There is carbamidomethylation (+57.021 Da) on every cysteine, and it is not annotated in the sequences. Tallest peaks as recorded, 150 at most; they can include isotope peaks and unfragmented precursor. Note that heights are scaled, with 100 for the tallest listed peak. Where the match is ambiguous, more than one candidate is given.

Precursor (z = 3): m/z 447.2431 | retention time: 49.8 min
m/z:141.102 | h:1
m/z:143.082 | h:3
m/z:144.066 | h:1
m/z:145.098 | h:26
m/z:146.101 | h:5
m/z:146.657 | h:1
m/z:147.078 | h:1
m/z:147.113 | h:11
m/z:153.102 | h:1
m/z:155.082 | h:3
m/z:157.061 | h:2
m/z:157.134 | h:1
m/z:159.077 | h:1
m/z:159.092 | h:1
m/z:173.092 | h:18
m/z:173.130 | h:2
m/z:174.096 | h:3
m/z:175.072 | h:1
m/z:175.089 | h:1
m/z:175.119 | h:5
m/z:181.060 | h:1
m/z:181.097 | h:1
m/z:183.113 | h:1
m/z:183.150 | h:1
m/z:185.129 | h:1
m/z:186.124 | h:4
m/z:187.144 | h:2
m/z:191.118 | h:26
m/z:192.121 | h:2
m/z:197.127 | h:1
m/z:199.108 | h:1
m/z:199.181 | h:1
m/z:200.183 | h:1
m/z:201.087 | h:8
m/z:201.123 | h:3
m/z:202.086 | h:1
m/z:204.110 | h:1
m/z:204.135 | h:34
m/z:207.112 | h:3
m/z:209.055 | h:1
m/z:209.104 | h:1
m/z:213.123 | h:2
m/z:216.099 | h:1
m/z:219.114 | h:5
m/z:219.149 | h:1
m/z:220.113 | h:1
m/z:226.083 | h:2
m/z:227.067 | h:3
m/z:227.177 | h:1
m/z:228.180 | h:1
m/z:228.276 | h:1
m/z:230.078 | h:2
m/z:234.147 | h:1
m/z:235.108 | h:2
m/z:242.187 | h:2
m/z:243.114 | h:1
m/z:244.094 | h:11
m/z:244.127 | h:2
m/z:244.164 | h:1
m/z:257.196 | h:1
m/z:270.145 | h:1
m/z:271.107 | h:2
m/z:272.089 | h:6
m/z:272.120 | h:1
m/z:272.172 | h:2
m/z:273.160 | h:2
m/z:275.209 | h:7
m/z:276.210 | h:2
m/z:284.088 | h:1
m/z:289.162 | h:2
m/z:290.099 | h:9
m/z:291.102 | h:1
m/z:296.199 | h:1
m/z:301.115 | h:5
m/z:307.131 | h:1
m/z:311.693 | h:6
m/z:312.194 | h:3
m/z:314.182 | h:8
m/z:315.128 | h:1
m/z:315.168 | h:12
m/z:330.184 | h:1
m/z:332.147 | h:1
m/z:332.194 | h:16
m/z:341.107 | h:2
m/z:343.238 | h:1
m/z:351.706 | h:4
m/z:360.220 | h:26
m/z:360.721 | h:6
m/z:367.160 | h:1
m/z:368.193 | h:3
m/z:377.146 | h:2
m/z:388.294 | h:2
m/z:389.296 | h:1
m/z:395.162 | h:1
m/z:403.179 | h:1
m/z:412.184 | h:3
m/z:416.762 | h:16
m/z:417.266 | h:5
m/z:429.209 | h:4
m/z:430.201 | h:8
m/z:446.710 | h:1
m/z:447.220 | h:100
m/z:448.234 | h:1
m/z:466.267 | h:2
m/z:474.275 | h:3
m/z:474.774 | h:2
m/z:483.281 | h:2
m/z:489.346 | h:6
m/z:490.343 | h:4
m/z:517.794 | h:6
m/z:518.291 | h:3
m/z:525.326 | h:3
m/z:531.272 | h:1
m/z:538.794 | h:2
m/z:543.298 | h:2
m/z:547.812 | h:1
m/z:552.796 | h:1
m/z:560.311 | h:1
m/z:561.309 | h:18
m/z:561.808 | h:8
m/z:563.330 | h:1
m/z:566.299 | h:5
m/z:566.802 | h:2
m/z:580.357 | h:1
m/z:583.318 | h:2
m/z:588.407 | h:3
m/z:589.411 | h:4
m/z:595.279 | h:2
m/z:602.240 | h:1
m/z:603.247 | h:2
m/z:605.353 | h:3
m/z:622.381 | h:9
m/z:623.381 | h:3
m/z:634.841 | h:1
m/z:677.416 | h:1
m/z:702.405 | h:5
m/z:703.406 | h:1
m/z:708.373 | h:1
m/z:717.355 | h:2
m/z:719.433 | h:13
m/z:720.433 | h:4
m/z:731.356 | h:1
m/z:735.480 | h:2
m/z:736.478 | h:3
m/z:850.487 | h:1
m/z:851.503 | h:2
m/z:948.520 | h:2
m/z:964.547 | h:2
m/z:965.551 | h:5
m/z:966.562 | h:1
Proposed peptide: AFSSDLPPPRPR (99%)
Monoisotopic mass: 1338.7044 Da | Error: +2.3 ppm | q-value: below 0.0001 | Protein match: Hemocytin (P98092) | Location: 1481-1492 | Organism: Bombyx mori
Peak annotations: 175.119 -> y1; 272.172 -> y2; 525.326 -> y4; 622.381 -> y5; 311.693 -> y5++; 719.433 -> y6; 360.220 -> y6++; 416.762 -> y7++; 474.275 -> y8++; 517.794 -> y9++; 561.309 -> y10++; 634.841 -> y11++; 219.114 -> b2; 605.353 -> y5-NH3; 702.405 -> y6-NH3; 351.706 -> y6-NH3++; 552.796 -> y10-NH3++; 191.118 -> a2; 272.089 -> internal-SSD-H2O; 290.099 -> internal-SSD; 192.121 -> a2 13C; 291.102 -> internal-SSD 13C; 312.194 -> y5++ 13C; 360.721 -> y6++ 13C; 417.266 -> y7++ 13C; 474.774 -> y8++ 13C; 518.291 -> y9++ 13C; 561.808 -> y10++ 13C; 623.381 -> y5 13C; 703.406 -> y6-NH3 13C; 720.433 -> y6 13C

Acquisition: The analysed material came from Bombyx mori. Conditions of this sample: material: whole animal; time: pupa, day 3 post-pupation; stage: pupa. The digesting enzyme was trypsin. The measurements used Orbitrap Exploris 480 as the mass spectrometer and HCD for fragmentation.